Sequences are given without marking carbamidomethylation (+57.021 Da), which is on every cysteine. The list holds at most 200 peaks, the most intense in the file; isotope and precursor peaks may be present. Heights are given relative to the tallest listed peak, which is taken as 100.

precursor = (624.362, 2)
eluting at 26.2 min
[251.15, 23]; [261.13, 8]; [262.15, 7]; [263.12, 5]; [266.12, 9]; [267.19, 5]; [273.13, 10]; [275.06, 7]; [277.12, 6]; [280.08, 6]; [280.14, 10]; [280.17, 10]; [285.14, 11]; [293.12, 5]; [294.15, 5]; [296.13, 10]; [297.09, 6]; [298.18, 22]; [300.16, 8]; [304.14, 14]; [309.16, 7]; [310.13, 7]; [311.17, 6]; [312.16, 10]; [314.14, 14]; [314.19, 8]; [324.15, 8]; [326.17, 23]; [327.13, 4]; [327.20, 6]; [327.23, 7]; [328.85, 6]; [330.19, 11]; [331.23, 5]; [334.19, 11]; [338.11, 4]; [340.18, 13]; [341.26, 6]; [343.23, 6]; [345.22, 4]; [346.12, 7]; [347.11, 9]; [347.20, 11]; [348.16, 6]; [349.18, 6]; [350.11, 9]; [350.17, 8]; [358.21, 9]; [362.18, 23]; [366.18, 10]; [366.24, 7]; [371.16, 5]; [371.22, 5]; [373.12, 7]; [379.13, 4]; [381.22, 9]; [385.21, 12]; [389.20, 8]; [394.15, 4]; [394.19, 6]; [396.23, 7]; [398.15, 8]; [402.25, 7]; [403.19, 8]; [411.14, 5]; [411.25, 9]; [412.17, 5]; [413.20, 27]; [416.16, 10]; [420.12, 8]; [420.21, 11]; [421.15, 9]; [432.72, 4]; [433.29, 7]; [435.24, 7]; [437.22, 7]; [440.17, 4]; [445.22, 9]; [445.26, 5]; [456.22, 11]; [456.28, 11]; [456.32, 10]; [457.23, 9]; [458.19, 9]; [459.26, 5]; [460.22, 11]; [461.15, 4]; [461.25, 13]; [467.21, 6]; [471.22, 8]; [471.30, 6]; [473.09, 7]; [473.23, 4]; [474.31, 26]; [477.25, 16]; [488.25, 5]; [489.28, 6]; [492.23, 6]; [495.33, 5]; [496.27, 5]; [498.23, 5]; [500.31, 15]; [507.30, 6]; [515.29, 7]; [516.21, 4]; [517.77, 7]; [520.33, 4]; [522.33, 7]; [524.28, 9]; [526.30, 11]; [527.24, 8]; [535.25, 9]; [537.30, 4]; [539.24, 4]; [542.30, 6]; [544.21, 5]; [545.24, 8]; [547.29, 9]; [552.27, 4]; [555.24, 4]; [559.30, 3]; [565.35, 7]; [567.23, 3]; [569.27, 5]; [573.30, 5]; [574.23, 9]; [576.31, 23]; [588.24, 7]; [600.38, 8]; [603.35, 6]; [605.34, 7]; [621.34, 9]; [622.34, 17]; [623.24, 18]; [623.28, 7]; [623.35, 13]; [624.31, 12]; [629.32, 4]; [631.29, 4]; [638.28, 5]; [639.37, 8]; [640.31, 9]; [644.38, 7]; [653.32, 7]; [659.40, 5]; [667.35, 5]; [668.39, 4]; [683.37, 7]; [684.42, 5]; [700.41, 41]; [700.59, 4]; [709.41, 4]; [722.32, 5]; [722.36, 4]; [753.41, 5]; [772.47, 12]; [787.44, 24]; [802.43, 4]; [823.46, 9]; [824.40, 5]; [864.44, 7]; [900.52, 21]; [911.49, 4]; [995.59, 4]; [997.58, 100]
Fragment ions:
251.15 → b2
262.15 → y2
296.13 → internal SPE-H2O
298.18 → internal PLS
314.14 → internal SPE
326.17 → internal PEV
330.19 → b3-H2O
358.21 → y3-NH3
385.21 → y7-H2O++
413.20 → internal SPEV
435.24 → internal HPLS
474.31 → y4
524.28 → internal PLSPE
537.30 → b10++
559.30 → y10-NH3++
603.35 → y5
623.35 → internal PLSPEV
683.37 → y6-NH3
700.41 → y6
787.44 → y7
900.52 → y8
997.58 → y9
Proposed peptide: LHPLSPEVISR
ID confidence: 99%
Runners-up: none
Mods: none | Elemental formula: C56H94N16O16 | Calculated monoisotopic mass: 1246.7034 Da | Share of listed intensity explained: 29% | Cleavages seen: 8 of 10 | Residues whose order the peaks leave open: L1-H2, V8-I9

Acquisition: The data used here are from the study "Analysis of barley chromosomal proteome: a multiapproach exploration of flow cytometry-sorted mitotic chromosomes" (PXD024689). The sample originates from Hordeum vulgare. Experimental condition: strain: Morex. Peptides were produced with trypsin as the protease. Acquisition instrument: maXis.